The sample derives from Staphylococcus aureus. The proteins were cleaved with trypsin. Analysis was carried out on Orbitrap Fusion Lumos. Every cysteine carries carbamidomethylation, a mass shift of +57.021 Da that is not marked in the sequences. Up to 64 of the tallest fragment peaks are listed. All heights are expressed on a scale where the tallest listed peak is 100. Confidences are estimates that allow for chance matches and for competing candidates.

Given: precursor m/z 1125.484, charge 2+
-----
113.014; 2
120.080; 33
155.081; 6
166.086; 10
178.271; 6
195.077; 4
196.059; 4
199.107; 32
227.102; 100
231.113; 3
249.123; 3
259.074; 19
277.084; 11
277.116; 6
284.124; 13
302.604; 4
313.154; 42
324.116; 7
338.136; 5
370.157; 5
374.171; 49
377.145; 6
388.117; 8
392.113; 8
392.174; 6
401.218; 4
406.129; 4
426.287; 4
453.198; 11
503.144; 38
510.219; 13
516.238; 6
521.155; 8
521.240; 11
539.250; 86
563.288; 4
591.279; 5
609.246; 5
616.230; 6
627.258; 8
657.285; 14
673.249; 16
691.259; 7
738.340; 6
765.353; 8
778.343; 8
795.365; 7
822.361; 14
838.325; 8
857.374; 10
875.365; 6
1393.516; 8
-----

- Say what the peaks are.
  120.080,immonium F
155.081,int. GP
166.086,y(1)
199.107,int. PE-28
227.102,int. PE
231.113,int. FT-18
249.123,int. FT
259.074,b(2)-18
277.084,b(2)
277.116,int. EF
284.124,int. GPE
313.154,y(2)
374.171,int. PEF
377.145,int. DFN
388.117,b(3)-18
392.113,int. M(ox)ED
406.129,b(3)
453.198,int. PEPE
503.144,b(4)-18
521.155,b(4)
521.240,y(4)-18
539.250,y(4)
616.230,b(5)-18
627.258,b(6)-64
673.249,b(6)-18
691.259,b(6)
765.353,y(6)
822.361,y(7)
838.325,b(7)

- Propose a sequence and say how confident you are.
  EM(ox)EDLGFTDFNLGPEPEFF
Assignment confidence: high